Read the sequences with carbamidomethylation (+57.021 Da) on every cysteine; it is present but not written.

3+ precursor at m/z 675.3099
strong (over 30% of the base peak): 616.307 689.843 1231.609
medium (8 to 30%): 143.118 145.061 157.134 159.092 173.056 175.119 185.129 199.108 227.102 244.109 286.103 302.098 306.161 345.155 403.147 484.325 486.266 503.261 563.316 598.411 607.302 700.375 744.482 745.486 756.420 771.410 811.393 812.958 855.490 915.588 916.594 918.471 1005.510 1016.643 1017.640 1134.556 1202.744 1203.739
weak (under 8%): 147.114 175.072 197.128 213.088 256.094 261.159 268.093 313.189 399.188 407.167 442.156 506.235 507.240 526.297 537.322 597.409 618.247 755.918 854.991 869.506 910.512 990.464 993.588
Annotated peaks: 145.061 is a2, 159.092 is immonium W, 173.056 is b2, 175.119 is y1, 199.108 is internal PE-28, 227.102 is internal PE, 244.109 is internal GW, 302.098 is b3, 345.155 is internal TGW, 403.147 is b4, 442.156 is b5-18, 503.261 is y9^2+, 563.316 is y5, 607.302 is y11-18^2+, 616.307 is y11^2+, 689.843 is y12^2+, 700.375 is y6, 771.410 is y7, 811.393 is y14^2+, 1005.510 is y9, 1134.556 is y10, 1231.609 is y11
Top hit: DGETGWFPESFAHSITSR
Match confidence: high, 99%
PTMs: none
Formula: C90H126N24O30
Calculated mass: 2022.9072 Da
Error: +0.3 ppm
Explained intensity: 55%
Backbone bonds with an ion: 11 of 17
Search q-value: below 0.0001
From protein: Rho guanine nucleotide exchange factor 16 (Arhgef16, Q3U5C8)
Order not shown by the fragments: D1-G2, G5-W6, S10-F11, S14-S17
Another precursor seems to contribute: IAQPGDHVSVTGIFLPVLR/3 at m/z 673.72, with 185.129 is b2, 313.189 is b3, 484.325 is y4, 597.409 is y5, 744.482 is y6

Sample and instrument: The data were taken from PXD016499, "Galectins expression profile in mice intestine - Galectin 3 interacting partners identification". Species of origin: Mus musculus. Experimental condition: strain: C57BL/6; material: jejunum enterocytes. Enzyme: trypsin. Fragmentation mode: HCD.